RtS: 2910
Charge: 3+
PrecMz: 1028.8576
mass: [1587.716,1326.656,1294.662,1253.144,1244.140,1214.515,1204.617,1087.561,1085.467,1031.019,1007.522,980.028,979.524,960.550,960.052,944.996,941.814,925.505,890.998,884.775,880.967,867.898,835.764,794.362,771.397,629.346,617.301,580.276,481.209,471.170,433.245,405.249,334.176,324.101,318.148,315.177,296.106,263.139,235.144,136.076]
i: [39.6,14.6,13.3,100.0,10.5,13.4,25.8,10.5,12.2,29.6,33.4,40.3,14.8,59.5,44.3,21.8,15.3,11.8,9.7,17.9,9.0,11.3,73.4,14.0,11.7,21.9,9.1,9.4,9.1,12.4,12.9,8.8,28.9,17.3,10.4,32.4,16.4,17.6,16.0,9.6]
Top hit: YVAVM[+15.9949]PPHIGDQPLTGAYTVTLDGRGPSR, 0.90
Mods: oxidation on M5
Chemical formula: C136H214N38O42S
Mass error: +0.4 ppm
Share of listed intensity explained: 50%
Taxon: Homo sapiens
Fragment annotation: y6 (629.346), y6²⁺ (315.177), y17²⁺ (880.967), y18²⁺ (944.996), y20²⁺ (1031.019), y21²⁺ (1087.561), y23²⁺ (1204.617), y24²⁺ (1253.144), y25²⁺ (1326.656), b2 (263.139), b3 (334.176), b4 (433.245), b5 (580.276), y24-H2O²⁺ (1244.140), y25-CH4SO²⁺ (1294.662), a2 (235.144), a4 (405.249), precursor-CH4SO³⁺ (1007.522), int AVM[+15.9949] (318.148), int PPHIGD (617.301), imm(Y) (136.076)

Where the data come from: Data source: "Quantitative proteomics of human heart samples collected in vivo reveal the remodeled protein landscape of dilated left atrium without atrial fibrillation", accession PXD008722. Sample origin: Homo sapiens. Experimental condition: material: right atrium biopsy; clinical group: mitral valve regurgitation; fraction: 5. Peptides were generated by digestion with trypsin. MS instrument: Q Exactive | fragmentation: HCD.